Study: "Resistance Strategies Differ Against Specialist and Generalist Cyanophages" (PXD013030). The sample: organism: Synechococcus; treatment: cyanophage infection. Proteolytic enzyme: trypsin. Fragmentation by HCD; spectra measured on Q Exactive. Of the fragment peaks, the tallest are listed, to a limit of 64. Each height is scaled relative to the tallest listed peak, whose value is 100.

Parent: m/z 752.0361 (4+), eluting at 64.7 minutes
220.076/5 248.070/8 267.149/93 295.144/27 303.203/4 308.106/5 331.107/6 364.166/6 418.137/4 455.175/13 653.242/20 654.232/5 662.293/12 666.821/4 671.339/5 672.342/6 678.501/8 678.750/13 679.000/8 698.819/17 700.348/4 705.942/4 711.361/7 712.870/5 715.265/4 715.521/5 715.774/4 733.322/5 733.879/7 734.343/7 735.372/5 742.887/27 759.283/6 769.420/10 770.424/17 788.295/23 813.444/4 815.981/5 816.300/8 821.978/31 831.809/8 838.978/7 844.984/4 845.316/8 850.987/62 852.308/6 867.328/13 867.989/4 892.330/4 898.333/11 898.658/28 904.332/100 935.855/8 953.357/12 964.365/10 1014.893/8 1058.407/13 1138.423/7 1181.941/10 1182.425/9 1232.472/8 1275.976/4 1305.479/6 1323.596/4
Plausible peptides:
1. FFC[Carbamidomethyl]STSC[Carbamidomethyl]STGHANNEPC[Carbamidomethyl]H[Carbamidomethyl]GEGSC[Carbamidomethyl]GC[Carbamidomethyl]K: 0.55
2. FFC[Carbamidomethyl]STSC[Carbamidomethyl]STGHANNEPC[Carbamidomethyl]HGE[Carbamidomethyl]GSC[Carbamidomethyl]GC[Carbamidomethyl]K: 0.10
Neutral mass: 3004.115 Da
Peaks accounted for for the first candidate: internal C[Carbamidomethyl]S-CO = 220.076; internal C[Carbamidomethyl]S = 248.070; a2 = 267.149; b2 = 295.144; internal FC[Carbamidomethyl] = 308.106; y3 = 364.166; b3 = 455.175; y11 2+ = 653.242; y24 4+ = 678.501; y24 4+ isotope = 678.750; y24 4+ 2nd isotope = 679.000; y19 3+ = 705.942; y25 4+ = 715.265; y25 4+ isotope = 715.521; y25 4+ 2nd isotope = 715.774; y20 3+ = 759.283; y21 3+ = 788.295; y22 3+ = 821.978; y14 2+ = 831.809; y23 3+ = 850.987; y15 2+ = 867.328; y24 3+ = 904.332; y16 2+ = 935.855; y25 3+ = 953.357; y17 2+ = 964.365; y18 2+ = 1014.893; y19 2+ = 1058.407; y20 2+ = 1138.423; y21 2+ = 1181.941; y22 2+ = 1232.472; y23 2+ = 1275.976; y11 = 1305.479